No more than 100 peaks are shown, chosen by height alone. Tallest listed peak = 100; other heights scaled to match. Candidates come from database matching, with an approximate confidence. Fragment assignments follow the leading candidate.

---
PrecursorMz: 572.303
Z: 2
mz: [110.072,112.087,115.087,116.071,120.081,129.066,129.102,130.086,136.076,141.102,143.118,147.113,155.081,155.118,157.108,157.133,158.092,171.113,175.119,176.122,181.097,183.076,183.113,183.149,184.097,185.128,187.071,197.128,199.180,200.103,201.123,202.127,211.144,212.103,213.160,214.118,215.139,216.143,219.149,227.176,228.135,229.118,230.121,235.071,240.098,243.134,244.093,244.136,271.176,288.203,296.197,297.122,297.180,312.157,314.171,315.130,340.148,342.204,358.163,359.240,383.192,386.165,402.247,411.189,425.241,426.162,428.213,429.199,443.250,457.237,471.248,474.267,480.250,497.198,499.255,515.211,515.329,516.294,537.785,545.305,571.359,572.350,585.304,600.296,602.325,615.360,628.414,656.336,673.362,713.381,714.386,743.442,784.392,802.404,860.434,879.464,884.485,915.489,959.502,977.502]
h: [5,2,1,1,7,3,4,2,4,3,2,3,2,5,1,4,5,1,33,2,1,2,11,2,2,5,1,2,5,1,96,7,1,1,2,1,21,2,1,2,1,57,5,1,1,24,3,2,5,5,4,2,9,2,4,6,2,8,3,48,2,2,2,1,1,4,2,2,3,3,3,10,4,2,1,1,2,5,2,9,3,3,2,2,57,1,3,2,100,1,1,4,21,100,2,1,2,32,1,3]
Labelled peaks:
ion	m/z
immonium R-NH3	112.087
int AG	129.066
y(1)-H2O+	157.108
int AL-CO	157.133
y(1)-NH3+	158.092
y(1)+	175.119
y(1)+ M+1	176.122
int AL	185.128
int AD	187.071
int LI-CO	199.180
int AGA	200.103
a(2)+	201.123
a(2)+ M+1	202.127
int IE-CO	215.139
int IE-CO M+1	216.143
int LI	227.176
b(2)+	229.118
b(2)+ M+1	230.121
int IE	243.134
int GAD	244.093
int IE M+1	244.136
y(2)-NH3+	271.176
y(2)+	288.203
int IEA	314.171
int AGAD	315.130
b(3)+	342.204
y(3)+	359.240
a(4)+	443.250
y(4)-NH3+	457.237
b(4)+	471.248
y(4)+	474.267
y(5)+	545.305
y(6)-NH3+	585.304
y(6)+	602.325
y(7)-NH3+	656.336
y(7)+	673.362
y(8)-H2O+	784.392
y(8)+	802.404
y(9)+	915.489
Sequence: N[Deamidated]LIEAGADALR (0.99)
Modifications: deamidation on N1
Molecular formula: C48H82N14O18
Backbone bonds with an ion: 9 of 10
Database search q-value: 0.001
Protein: Inosine-5'-monophosphate dehydrogenase (LOC118263464, A0A2H1UZU7)
Protein's organism: Spodoptera frugiperda
Observed mass: 1142.591 Da

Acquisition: The study covers Spodoptera frugiperda and Trichoplusia ni. Sample details: strain: Sf21; material: cells; extract: tryptic peptides, high pH reversed-phase prefractionated; method: MaxQuant Andromeda peak list, HCD FTMS. Protease: trypsin. Processing: isotope clusters collapsed and converted to charge 1; other peaks left as measured.